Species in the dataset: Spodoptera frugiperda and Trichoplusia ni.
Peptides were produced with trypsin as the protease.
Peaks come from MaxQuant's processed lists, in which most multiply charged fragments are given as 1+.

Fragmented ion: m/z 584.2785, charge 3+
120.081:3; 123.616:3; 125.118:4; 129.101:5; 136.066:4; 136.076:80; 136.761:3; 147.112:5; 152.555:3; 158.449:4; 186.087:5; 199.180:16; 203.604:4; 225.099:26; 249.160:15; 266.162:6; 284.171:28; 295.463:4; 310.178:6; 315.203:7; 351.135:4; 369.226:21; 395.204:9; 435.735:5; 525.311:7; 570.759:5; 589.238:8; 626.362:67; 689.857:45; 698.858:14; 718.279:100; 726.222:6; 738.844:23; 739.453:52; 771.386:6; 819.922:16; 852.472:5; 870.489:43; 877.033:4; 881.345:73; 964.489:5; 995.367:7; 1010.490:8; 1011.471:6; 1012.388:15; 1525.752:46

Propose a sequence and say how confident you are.
SHSYNEYMLTLQHK, 99%

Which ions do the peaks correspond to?
y1-18 = 129.101 | immonium Y = 136.076 | y1 = 147.112 | b2 = 225.099 | y2-18 = 266.162 | y2 = 284.171 | b6-17(2+) = 351.135 | y3-17 = 395.204 | y4 = 525.311 | b5 = 589.238 | y5 = 626.362 | b6 = 718.279 | y6 = 739.453 | y7-18 = 852.472 | y7 = 870.489 | b7 = 881.345 | b8-17 = 995.367 | b8 = 1012.388

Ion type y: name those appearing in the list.
y1, y2, y4, y5, y6 and y7.